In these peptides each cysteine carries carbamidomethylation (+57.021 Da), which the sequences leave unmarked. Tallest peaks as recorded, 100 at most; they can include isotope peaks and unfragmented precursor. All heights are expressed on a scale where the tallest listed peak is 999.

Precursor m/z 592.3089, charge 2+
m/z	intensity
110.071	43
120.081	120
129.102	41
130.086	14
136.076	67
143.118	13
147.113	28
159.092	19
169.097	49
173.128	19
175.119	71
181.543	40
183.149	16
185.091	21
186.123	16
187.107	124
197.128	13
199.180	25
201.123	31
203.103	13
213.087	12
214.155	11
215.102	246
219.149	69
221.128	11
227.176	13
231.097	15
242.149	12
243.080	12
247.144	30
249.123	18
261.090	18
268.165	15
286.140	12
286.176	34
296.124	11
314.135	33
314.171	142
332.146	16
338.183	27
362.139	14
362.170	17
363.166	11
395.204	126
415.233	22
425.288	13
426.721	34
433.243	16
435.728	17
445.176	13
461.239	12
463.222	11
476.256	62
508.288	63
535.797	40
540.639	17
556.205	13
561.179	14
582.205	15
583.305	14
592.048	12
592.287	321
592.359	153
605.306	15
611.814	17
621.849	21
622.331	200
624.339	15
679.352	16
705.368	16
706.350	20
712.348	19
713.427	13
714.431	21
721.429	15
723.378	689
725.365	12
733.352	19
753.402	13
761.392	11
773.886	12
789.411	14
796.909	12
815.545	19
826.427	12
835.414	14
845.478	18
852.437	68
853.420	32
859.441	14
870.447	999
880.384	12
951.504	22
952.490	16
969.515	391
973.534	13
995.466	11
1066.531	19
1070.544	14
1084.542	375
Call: VDVFTNLGYR (secure)
Modified residues: none | Molecular formula: C54H82N14O16 | Monoisotopic mass: 1182.6033 Da | Error: -0.1 ppm | Explained intensity: 73% | Cleavages seen: 9 of 9 | Observed mass: 1182.603 Da | Order taken from the database: none
Fragment assignments:
175.12  y(1)
338.18  y(2)
395.20  y(3)
508.29  y(4)
622.33  y(5)
723.38  y(6)
870.45  y(7)
435.73  y(7)++
969.52  y(8)
1084.54  y(9)
215.10  b(2)
314.17  b(3)
461.24  b(4)
789.41  b(7)
605.31  y(5)-NH3
705.37  y(6)-H2O
706.35  y(6)-NH3
852.44  y(7)-H2O
853.42  y(7)-NH3
426.72  y(7)-H2O++
951.50  y(8)-H2O
952.49  y(8)-NH3
476.26  y(8)-H2O++
1066.53  y(9)-H2O
187.11  a(2)
286.18  a(3)
433.24  a(4)
583.31  precursor-H2O++
219.15  int VF-CO
221.13  int FT-CO
247.14  int VF
249.12  int FT
362.17  int DVF
363.17  int FTN
463.22  int DVFT
120.08  immonium F
136.08  immonium Y

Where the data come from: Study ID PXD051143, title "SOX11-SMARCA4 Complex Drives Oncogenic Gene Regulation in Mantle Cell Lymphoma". The sample analysed here came from Homo sapiens. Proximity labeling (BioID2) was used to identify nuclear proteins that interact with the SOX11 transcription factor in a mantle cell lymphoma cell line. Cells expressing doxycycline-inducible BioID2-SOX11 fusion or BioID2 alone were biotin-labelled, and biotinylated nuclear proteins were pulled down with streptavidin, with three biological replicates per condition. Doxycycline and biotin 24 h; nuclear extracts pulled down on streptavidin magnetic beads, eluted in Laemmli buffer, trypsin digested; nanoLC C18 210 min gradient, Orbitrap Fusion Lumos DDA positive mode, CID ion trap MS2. The sample: strain: JVM2; material: nuclear protein extract; genotype: BioID2-SOX11 fusion; treatment: doxycycline 0.1 ug/mL and biotin 50 uM; time: 24 h; extract: streptavidin pull-down of biotinylated proteins. The protein sample was treated with trypsin for digestion. The spectra come from Orbitrap Fusion Lumos, and fragmentation was by HCD.